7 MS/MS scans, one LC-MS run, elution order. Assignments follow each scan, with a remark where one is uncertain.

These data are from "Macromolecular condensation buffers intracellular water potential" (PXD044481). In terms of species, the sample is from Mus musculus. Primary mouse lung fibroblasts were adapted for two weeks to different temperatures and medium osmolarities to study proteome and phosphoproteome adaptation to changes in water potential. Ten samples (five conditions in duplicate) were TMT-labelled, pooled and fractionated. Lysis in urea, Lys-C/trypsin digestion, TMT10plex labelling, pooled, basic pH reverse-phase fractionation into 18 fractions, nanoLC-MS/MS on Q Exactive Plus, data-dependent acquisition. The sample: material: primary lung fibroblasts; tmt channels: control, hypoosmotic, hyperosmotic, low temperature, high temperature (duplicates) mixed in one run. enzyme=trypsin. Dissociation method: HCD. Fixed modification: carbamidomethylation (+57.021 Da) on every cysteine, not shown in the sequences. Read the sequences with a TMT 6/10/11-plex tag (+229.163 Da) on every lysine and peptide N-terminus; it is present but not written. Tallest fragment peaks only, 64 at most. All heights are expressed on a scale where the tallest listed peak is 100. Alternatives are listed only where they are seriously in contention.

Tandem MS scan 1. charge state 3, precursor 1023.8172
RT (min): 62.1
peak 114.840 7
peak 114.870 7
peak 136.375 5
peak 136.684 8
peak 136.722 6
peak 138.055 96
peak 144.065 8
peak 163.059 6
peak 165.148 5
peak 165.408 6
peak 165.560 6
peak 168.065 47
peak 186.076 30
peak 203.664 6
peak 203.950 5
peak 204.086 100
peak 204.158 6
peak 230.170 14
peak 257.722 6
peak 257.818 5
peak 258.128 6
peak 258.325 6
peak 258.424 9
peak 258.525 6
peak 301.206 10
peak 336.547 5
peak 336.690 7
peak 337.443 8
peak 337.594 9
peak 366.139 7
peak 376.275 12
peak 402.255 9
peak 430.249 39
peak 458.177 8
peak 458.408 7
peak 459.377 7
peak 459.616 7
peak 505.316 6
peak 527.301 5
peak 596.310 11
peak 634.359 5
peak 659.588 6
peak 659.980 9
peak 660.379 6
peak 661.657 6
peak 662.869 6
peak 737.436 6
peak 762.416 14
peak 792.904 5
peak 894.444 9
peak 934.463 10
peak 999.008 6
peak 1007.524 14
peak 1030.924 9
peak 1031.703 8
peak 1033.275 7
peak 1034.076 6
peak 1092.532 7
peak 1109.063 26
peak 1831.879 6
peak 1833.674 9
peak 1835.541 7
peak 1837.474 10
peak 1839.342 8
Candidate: AEPPLN[+1054.3700]ASAGDQEEK selected as M+1
Confidence: very likely, 90%
Lower-ranked matches: none
Monoisotopic mass: 3067.4121 Da
Backbone bonds with an ion: 10 of 14
Peaks accounted for:
- y_1, 376.275
- y_2, 505.316
- y_3, 634.359
- y_4, 762.416
- y_6, 934.463
- y_8, 1092.532
- y_13++, 792.904
- b_1, 301.206
- b_2, 430.249
- b_3, 527.301
- b_5, 737.436
- a_2, 402.255
- ox HexNAc fragment, 138.055
- ox HexNAc fragment, 144.065
- ox HexNAc-2H2O, 168.065
- ox HexNAc-H2O, 186.076
- ox HexNAc, 204.086
- ox HexHexNAc, 366.139
- Y0++, 1007.524
- Y1++, 1109.063
- intact tag, 230.170

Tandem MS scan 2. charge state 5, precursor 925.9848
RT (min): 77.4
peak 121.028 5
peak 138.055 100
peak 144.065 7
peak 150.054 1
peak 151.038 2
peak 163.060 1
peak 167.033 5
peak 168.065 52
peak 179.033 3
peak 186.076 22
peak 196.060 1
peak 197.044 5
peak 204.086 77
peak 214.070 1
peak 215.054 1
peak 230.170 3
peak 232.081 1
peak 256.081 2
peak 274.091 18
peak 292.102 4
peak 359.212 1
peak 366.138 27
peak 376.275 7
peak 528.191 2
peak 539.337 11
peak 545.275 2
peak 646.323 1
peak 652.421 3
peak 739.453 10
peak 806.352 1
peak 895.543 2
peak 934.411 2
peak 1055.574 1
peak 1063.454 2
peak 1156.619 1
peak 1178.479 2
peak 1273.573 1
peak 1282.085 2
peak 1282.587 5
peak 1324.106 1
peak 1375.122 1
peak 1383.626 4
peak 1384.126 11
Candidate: EGETCGAEDNDTCGVSLYK carrying about 2061 Da of N-glycan of unsettled composition, taking the precursor as the M+2 isotope peak
Confidence: very likely, 90%
Lower-ranked matches: none
Peaks accounted for:
- y_1, 376.275
- y_2, 539.337
- y_3, 652.421
- y_4, 739.453
- y_6, 895.543
- y_7, 1055.574
- y_8, 1156.619
- b_1, 359.212
- b_3, 545.275
- b_4, 646.323
- b_5, 806.352
- b_7, 934.411
- b_8, 1063.454
- b_9, 1178.479
- ox HexNAc fragment, 138.055
- ox HexNAc fragment, 144.065
- ox HexNAc-2H2O, 168.065
- ox HexNAc-H2O, 186.076
- ox HexNAc, 204.086
- ox HexHexNAc, 366.138
- ox Hex2HexNAc, 528.191
- Y0++, 1282.085
- Y1++, 1383.626
- intact tag, 230.170
- Y0++ isotope, 1282.587
- Y1++ isotope, 1384.126

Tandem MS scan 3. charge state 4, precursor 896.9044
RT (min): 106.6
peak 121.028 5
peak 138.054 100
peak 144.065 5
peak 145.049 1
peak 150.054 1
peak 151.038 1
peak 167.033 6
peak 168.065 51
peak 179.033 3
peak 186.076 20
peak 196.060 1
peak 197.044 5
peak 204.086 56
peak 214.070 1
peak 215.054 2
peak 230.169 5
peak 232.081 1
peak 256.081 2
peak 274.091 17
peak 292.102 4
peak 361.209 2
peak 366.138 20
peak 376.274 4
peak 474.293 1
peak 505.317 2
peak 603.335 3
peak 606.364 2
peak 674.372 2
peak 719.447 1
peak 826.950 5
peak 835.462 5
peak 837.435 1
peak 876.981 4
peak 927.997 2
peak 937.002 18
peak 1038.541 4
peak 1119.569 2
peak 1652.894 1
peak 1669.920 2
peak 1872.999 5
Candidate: MLEAYN[+1913.6770]LTEK selected as M+1
Confidence: very likely, 90%
Lower-ranked matches: none
Monoisotopic mass: 3582.5933 Da
Backbone bonds with an ion: 9 of 9
Peaks accounted for:
- y_1, 376.274
- y_2, 505.317
- y_3, 606.364
- y_4, 719.447
- b_1, 361.209
- b_2, 474.293
- b_3, 603.335
- b_4, 674.372
- b_5, 837.435
- ox HexNAc fragment, 138.054
- ox HexNAc fragment, 144.065
- ox HexNAc-2H2O, 168.065
- ox HexNAc-H2O, 186.076
- ox HexNAc, 204.086
- ox NeuAc-H2O, 274.091
- ox NeuAc, 292.102
- ox HexHexNAc, 366.138
- Y0++, 835.462
- Y1++, 937.002
- Y2++, 1038.541
- Y3++, 1119.569
- Y0, 1669.920
- Y1, 1872.999
- intact tag, 230.169

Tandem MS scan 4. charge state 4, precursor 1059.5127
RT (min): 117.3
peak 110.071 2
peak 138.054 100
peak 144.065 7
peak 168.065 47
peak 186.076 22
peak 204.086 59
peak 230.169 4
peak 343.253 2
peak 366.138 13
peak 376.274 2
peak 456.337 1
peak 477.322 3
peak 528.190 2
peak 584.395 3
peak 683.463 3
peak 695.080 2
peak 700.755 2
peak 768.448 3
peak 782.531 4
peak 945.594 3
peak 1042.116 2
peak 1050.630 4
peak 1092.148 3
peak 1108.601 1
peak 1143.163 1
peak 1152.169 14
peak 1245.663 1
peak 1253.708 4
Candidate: LLQVVYLHSNNITK, glycosylated (about 2134 Da of glycan, composition uncertain), taking the precursor as the M+1 isotope peak
Confidence: very likely, 90%
Lower-ranked matches: none
Peaks accounted for:
- y_1, 376.274
- y_2, 477.322
- b_1, 343.253
- b_2, 456.337
- b_3, 584.395
- b_4, 683.463
- b_5, 782.531
- b_6, 945.594
- ox HexNAc fragment, 138.054
- ox HexNAc fragment, 144.065
- ox HexNAc-2H2O, 168.065
- ox HexNAc-H2O, 186.076
- ox HexNAc, 204.086
- ox HexHexNAc, 366.138
- ox Hex2HexNAc, 528.190
- Y0+++, 700.755
- Y1+++, 768.448
- Y0++, 1050.630
- Y1++, 1152.169
- Y2++, 1253.708
- immonium H, 110.071
- intact tag, 230.169

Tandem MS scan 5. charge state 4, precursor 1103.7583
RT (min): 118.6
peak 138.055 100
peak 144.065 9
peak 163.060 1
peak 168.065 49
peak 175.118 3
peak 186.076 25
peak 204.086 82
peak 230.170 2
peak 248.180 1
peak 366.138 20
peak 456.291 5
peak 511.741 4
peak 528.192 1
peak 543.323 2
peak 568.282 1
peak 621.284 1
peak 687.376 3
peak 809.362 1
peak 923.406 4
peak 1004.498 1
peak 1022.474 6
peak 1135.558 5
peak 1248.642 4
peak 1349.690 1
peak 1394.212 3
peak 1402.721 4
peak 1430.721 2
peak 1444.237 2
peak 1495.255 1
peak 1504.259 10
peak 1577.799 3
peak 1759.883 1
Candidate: GCSSSTNVLLTLDNNVVNGSSPAIR with an N-glycan of about 1607 Da, composition not settled, taking the precursor as the M+1 isotope peak
Confidence: very likely, 90%
Lower-ranked matches: none
Peaks accounted for:
- y_1, 175.118
- y_4, 456.291
- y_5, 543.323
- y_7, 687.376
- b_4, 621.284
- b_6, 809.362
- b_7, 923.406
- b_8, 1022.474
- b_9, 1135.558
- b_10, 1248.642
- b_11, 1349.690
- b_13, 1577.799
- ox HexNAc fragment, 138.055
- ox HexNAc fragment, 144.065
- ox HexNAc-2H2O, 168.065
- ox HexNAc-H2O, 186.076
- ox HexNAc, 204.086
- ox HexHexNAc, 366.138
- ox Hex2HexNAc, 528.192
- Y0++, 1402.721
- Y1++, 1504.259
- intact tag, 230.170

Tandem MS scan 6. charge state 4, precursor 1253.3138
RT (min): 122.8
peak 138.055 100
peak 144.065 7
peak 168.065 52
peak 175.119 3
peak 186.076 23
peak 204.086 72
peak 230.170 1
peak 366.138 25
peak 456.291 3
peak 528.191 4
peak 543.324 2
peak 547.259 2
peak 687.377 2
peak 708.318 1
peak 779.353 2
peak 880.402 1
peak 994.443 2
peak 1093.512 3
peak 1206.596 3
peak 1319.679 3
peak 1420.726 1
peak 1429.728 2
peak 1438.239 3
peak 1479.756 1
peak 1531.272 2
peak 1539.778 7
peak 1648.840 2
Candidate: unidentified

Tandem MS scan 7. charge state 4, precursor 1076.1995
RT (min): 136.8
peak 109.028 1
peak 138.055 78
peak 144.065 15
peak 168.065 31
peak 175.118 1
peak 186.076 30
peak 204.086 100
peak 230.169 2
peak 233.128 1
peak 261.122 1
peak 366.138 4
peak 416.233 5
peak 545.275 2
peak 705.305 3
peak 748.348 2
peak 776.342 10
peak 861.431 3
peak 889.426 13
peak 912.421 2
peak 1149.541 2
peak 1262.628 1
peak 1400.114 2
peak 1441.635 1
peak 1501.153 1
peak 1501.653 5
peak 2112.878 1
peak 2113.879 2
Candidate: unknown